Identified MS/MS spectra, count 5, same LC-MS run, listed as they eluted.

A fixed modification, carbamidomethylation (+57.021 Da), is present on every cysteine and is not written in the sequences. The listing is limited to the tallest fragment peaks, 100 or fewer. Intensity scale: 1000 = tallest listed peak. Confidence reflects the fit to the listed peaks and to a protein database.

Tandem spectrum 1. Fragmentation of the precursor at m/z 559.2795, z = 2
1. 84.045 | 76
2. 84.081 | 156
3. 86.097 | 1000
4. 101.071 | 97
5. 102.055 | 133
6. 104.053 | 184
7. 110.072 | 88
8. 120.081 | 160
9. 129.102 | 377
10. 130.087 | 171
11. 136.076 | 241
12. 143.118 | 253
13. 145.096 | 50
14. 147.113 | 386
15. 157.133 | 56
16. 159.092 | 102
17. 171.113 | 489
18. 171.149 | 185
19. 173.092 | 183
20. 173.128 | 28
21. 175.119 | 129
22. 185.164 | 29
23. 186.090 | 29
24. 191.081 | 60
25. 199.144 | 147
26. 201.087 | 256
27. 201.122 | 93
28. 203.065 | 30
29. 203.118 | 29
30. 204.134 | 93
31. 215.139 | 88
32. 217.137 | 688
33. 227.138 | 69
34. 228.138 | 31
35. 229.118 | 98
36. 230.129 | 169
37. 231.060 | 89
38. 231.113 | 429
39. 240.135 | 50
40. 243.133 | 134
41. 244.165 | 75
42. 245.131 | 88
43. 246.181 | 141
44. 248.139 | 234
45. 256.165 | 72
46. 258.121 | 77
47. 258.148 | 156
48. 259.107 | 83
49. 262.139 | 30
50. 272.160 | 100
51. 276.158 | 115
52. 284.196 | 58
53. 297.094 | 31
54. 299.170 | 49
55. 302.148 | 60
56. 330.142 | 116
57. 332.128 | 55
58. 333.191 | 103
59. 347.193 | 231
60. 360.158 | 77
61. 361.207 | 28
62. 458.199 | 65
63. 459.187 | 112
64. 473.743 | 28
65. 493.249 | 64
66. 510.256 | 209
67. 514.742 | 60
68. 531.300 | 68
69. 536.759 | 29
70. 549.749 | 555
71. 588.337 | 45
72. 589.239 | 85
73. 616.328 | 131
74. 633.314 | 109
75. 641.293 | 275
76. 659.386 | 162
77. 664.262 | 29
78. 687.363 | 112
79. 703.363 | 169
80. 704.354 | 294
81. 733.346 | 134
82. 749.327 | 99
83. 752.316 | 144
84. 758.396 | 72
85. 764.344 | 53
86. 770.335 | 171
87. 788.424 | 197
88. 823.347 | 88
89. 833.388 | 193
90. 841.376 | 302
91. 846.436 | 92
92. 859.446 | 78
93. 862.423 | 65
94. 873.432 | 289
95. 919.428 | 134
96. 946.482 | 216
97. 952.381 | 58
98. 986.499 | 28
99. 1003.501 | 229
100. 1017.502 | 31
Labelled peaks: y1 = 147.113, y2 = 262.139, y6 = 616.328, y7 = 687.363, y8 = 758.396, y9 = 873.432, y10 = 986.499, b2 = 245.131, b3 = 360.158, y1-H2O = 129.102, y1-NH3 = 130.087, a2 = 217.137, immonium K-NH3 = 84.081, immonium L/I = 86.097, immonium M = 104.053
Peptide candidates: {"MIDAAGPSIDK": "very strong, 99%"}

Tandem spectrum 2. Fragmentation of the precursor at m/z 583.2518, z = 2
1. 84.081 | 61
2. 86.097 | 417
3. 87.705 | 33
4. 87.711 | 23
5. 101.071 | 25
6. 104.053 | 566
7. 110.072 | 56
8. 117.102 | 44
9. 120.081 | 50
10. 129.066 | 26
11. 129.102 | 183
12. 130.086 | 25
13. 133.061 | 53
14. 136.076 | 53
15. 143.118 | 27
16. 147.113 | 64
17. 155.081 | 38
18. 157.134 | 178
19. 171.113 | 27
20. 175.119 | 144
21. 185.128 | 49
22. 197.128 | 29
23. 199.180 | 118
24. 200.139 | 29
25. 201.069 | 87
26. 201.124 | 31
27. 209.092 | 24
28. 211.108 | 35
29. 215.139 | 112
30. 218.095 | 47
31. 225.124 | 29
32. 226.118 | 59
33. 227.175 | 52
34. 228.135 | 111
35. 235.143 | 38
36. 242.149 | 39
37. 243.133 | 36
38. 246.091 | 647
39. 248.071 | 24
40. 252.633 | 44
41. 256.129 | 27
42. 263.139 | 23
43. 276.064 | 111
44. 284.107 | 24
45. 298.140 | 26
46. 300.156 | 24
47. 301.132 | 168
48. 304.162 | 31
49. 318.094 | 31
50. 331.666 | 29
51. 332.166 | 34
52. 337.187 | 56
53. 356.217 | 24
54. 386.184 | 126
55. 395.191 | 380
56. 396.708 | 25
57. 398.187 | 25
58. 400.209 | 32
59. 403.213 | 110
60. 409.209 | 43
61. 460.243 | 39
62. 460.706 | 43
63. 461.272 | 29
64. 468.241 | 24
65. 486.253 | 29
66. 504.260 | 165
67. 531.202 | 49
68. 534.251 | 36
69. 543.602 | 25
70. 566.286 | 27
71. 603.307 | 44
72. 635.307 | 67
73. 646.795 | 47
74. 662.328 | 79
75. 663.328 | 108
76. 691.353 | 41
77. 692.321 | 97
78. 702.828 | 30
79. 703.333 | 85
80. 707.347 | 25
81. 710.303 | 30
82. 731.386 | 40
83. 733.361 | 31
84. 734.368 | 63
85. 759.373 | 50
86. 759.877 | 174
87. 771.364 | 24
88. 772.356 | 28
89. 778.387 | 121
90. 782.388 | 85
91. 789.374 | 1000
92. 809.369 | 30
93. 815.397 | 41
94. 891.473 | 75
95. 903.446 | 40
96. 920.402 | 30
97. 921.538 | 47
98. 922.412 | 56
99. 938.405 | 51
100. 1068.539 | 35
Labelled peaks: y1 = 175.119, y3 = 403.213, y4 = 534.251, y5 = 635.307, y6 = 692.321, y7 = 789.374, y7++ = 395.191, y8 = 920.402, y8++ = 460.706, b3 = 246.091, b6 = 531.202, y3-NH3 = 386.184, y7-H2O = 771.364, y7-NH3 = 772.356, a3 = 218.095, internal PG = 155.081, internal PGT = 256.129, immonium M = 104.053
Peptide candidates: {"GGMMPGTMPMR": "very strong, 99%"}
Further peaks fit a co-eluting peptide: AGLQHPNGQLNIPTMR [z=3] - b2 = 129.066, b3 = 242.149, y4 = 504.260, y6 = 731.386, b9 = 903.446

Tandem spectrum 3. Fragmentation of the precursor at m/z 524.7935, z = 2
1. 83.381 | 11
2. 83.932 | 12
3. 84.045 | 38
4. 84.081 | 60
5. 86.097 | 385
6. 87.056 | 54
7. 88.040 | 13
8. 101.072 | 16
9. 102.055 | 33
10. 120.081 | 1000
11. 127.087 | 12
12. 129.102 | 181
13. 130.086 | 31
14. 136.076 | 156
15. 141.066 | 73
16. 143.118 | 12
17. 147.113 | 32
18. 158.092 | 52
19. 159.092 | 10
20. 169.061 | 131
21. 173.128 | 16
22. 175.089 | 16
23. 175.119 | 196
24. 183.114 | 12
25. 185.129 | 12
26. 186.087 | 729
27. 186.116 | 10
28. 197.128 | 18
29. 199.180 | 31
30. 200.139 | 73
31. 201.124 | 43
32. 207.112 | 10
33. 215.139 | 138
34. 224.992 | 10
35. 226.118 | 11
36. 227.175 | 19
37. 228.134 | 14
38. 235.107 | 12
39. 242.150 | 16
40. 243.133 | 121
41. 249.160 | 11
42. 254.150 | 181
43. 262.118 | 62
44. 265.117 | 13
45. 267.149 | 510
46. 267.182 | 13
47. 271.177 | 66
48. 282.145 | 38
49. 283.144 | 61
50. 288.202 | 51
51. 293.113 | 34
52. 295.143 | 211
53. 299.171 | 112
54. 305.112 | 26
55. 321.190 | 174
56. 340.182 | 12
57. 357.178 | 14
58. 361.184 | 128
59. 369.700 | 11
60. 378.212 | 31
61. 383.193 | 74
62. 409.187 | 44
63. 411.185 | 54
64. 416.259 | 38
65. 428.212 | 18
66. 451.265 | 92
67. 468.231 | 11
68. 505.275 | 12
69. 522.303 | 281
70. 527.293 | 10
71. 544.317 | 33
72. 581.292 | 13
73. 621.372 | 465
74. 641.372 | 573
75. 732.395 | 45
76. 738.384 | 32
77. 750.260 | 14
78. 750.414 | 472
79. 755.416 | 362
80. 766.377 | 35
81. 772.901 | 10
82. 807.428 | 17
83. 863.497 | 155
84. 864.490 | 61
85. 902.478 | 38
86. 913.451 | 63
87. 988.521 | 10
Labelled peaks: y1 = 175.119, y2 = 288.202, y3 = 451.265, y4 = 522.303, y5 = 621.372, y6 = 750.414, y7 = 863.497, b2 = 186.087, b3 = 299.171, b4 = 428.212, y4-NH3 = 505.275, b2-NH3 = 169.061, b3-NH3 = 282.145, b4-NH3 = 411.185, b6-NH3 = 581.292, a2 = 158.092, a3 = 271.177, internal NI-CO = 200.139, internal AY-CO = 207.112, internal IE-CO = 215.139, internal NI = 228.134, internal AY = 235.107, internal IE = 243.133, internal NIE = 357.178, immonium E-H2O = 84.045, immonium L/I = 86.097, immonium N = 87.056, immonium E = 102.055, immonium Y = 136.076
Peptide candidates: {"ANIEVAYLR": "very strong, 99%"}
Further peaks fit a co-eluting peptide: FFNPQQLR [z=2] - b2 = 295.143, b3 = 409.187, y3 = 416.259, y4 = 544.317, y5 = 641.372, y6 = 755.416, y7 = 902.478

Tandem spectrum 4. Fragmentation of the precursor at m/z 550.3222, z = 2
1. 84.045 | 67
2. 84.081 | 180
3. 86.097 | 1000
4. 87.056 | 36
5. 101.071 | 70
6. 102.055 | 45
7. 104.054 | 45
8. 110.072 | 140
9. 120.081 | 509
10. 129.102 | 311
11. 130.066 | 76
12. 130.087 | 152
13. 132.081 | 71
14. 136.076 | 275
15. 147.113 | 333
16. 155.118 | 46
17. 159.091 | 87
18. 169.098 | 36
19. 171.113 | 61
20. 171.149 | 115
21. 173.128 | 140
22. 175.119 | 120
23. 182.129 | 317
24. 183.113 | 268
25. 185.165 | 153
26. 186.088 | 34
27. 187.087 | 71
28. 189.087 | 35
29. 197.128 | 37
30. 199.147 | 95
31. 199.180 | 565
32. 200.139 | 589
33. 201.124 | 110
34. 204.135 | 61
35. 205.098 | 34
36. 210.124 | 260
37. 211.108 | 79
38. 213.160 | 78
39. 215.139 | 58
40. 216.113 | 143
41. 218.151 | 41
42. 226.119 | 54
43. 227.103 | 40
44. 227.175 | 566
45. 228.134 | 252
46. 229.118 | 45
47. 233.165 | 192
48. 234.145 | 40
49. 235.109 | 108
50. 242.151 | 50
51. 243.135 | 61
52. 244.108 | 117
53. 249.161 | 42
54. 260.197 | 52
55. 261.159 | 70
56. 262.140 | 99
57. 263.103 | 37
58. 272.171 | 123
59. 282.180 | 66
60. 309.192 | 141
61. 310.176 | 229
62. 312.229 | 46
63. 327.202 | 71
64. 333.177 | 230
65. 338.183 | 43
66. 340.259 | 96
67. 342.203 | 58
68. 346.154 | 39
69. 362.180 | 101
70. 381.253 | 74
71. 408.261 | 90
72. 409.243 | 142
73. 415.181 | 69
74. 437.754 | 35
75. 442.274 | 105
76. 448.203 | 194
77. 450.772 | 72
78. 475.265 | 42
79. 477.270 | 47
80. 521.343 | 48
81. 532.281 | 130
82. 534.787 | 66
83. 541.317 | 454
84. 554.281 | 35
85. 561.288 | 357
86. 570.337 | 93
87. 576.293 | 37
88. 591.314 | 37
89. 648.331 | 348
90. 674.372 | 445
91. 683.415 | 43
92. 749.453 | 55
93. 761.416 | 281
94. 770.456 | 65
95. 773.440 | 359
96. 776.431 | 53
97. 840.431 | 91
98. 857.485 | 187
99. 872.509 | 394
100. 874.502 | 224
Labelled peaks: y1 = 147.113, y2 = 262.140, y3 = 333.177, y4 = 448.203, y5 = 561.288, y6 = 674.372, y7 = 773.440, y8 = 872.509, b2 = 228.134, b3 = 327.202, y1-H2O = 129.102, y1-NH3 = 130.087, b2-H2O = 210.124, b2-NH3 = 211.108, b3-H2O = 309.192, b3-NH3 = 310.176, b4-H2O = 408.261, b4-NH3 = 409.243, b5-H2O = 521.343, b7-H2O = 749.453, a1 = 101.071, a2 = 200.139, precursor-H2O++ = 541.317, internal VI-CO = 185.165, internal IL-CO = 199.180, internal LD-CO = 201.124, internal VI = 213.160, internal IL = 227.175, internal LD = 229.118, internal VVI = 312.229, internal ILD = 342.203, internal LDAD = 415.181, immonium Q-NH3 = 84.045, immonium K-NH3 = 84.081, immonium L/I = 86.097
Peptide candidates: {"QVVVILDADK": "very strong, 99%"}

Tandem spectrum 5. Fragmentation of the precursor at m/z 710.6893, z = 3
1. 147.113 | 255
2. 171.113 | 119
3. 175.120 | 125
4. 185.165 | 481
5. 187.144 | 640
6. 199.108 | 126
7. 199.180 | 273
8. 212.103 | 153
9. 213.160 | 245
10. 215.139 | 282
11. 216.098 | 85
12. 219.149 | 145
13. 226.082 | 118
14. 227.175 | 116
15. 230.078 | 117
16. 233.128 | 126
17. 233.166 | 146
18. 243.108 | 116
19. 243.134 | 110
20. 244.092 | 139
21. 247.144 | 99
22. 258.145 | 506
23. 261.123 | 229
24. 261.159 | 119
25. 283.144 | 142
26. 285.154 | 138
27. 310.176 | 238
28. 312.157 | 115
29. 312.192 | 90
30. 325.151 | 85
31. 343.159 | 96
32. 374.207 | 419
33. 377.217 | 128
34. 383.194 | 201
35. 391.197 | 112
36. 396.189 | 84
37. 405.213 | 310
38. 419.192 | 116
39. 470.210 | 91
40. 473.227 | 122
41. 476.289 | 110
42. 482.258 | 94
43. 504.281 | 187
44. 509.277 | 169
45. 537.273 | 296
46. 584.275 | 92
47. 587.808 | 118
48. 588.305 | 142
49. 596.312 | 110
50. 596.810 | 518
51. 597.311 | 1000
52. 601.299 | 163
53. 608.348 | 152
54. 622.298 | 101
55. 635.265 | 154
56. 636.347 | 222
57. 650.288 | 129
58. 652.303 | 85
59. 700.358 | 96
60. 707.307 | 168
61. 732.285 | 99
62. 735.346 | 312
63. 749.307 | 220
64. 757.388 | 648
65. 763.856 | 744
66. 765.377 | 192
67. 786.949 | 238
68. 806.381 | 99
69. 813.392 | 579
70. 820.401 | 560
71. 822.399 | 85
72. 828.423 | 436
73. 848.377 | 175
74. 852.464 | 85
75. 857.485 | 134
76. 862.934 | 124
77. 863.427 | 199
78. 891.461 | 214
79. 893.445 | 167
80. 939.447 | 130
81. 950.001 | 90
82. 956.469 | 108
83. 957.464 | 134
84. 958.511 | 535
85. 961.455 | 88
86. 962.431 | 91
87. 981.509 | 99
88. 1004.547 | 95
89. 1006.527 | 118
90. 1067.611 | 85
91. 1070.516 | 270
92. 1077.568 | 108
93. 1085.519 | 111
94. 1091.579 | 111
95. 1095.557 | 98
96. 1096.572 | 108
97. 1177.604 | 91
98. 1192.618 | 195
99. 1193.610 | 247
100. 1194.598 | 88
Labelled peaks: y1 = 147.113, y2 = 310.176, y4 = 601.299, y5 = 700.358, y6 = 757.388, y7 = 828.423, y8 = 956.469, y9 = 1070.516, b2 = 213.160, b9 = 961.455, y4-NH3 = 584.275, y8-NH3 = 939.447, a2 = 185.165
Peptide candidates: {"VLPTGYTDNVNQAGVQYYK": "very strong, 99%"}
Further peaks fit a co-eluting peptide: SGLFVVGPESAGAHPGPVCYK [z=3] - b3 = 258.145, b4 = 405.213, y3 = 470.210, b5 = 504.281, y7 = 820.401, y8 = 957.464, y10 = 1085.519

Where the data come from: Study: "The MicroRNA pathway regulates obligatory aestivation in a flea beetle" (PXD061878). Organism(s): Psylliodes chrysocephalus. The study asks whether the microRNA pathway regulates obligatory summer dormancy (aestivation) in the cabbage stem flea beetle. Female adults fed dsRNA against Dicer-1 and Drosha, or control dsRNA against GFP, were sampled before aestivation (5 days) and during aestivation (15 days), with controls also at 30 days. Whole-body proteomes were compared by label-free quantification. Experimental condition: material: whole body, adult females (pool of 4). Digested with trypsin. Instrument and fragmentation method: Q Exactive, HCD.